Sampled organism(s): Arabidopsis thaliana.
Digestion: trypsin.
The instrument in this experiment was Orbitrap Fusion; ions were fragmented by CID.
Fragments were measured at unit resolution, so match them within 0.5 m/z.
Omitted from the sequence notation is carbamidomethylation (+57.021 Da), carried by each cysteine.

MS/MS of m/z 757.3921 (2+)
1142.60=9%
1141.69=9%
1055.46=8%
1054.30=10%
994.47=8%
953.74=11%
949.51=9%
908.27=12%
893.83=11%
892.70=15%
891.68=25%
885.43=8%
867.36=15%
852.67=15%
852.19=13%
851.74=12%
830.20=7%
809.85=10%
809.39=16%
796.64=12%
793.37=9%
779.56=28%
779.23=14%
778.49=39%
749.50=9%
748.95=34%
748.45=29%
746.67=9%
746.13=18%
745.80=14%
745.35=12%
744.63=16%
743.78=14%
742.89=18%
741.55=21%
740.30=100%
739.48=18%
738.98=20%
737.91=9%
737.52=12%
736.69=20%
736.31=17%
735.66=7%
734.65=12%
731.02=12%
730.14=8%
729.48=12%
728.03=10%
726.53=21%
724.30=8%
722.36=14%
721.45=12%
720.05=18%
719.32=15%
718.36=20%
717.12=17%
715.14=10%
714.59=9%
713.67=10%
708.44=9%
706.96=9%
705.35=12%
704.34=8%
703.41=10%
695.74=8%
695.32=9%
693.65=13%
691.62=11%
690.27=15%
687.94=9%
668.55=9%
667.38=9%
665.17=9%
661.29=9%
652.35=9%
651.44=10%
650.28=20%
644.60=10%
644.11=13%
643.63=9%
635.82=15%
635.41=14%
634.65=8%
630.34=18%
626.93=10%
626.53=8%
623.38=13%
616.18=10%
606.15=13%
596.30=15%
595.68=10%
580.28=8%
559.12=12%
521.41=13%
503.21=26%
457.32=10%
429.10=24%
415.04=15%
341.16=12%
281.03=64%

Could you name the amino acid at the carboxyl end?
Lysine, symbol K.

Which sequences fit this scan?
1. MLQSYLGAEVFQK (99%)

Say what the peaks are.
y4 at 521.41, y5 at 650.28, y6 at 721.45, y7 at 778.49, y8 at 891.68, y10 at 1141.69, b5 at 623.38, b6 at 736.31, b7 at 793.37, y11-H2O^2 at 626.53, b6-H2O at 718.36, p-H2O^2 at 748.45, y5 iso1 at 651.44, y8 iso1 at 892.70

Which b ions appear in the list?
b5, b6 and b7.